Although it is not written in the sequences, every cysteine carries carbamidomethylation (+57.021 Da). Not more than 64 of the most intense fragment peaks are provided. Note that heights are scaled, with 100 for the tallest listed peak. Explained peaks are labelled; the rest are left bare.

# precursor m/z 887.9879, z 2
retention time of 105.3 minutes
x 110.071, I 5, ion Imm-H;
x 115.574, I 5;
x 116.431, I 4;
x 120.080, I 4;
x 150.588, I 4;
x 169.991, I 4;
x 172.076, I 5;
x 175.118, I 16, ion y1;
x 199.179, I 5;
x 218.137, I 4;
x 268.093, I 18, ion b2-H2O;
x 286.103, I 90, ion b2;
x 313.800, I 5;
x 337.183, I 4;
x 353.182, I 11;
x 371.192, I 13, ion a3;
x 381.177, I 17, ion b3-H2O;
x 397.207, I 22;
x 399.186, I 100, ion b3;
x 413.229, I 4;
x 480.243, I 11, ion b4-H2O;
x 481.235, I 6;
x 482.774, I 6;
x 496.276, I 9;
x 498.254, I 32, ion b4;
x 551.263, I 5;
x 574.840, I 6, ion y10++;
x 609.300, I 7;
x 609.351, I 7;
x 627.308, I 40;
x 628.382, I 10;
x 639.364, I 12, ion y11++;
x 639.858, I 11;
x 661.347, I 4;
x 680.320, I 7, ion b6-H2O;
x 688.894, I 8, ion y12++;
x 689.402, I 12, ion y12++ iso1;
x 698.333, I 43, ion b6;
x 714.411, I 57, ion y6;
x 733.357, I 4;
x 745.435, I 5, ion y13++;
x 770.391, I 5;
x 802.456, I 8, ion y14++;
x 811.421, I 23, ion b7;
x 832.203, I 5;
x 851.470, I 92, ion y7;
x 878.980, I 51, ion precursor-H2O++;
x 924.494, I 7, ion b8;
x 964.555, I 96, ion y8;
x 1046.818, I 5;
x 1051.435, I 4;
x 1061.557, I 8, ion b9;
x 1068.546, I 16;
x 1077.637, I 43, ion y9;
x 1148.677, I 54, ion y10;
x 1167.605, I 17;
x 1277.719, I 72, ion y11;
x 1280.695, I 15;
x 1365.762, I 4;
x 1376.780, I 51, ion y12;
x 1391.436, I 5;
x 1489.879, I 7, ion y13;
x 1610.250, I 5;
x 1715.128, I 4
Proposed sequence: [Acetyl]-ENIVEAIIHSPELIR (prob. 0.99)
Precursor error: -0.7 ppm
Share of listed intensity explained: 78%
Bond coverage: 10 of 14
Source protein: Importin-7 (IPO7, O95373)
Location: 93-107
Taxon: Homo sapiens
Order taken from the database: S10-I14

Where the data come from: The material is from Homo sapiens. The proteins underwent trypsin digestion. The spectra were recorded with HCD fragmentation.